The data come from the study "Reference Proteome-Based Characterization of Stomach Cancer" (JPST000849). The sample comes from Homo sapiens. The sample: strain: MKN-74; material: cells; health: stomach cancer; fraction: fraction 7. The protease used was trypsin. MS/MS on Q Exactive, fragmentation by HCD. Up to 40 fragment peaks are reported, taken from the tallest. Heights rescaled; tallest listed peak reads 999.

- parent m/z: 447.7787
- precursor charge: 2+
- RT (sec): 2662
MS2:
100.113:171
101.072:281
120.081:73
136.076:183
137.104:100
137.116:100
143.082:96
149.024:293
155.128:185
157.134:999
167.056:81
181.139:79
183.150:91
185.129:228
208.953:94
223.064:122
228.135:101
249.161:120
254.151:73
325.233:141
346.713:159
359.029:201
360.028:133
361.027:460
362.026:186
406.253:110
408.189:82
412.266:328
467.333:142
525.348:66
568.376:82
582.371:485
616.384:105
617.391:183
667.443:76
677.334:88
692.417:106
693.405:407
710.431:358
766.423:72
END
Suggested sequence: ALQGISGLK[Label:13C(6)15N(2)]
How sure: firm
Precursor mass error: +0.3 ppm | Protein match: Serine palmitoyltransferase 1 (SPTLC1, O15269) | Residues: 376-384 | Species: Homo sapiens | Measured neutral mass: 893.543 Da | Order not fixed by the main ion series: A1-L2, G7-L8
Fragment annotation: 101.072 = imm Q, 137.116 = y1-H2O, 155.128 = y1, 157.134 = a2, 185.129 = b2, 325.233 = y3, 346.713 = y7-H2O^2+, 412.266 = y4, 525.348 = y5, 582.371 = y6, 692.417 = y7-H2O, 693.405 = y7-NH3, 710.431 = y7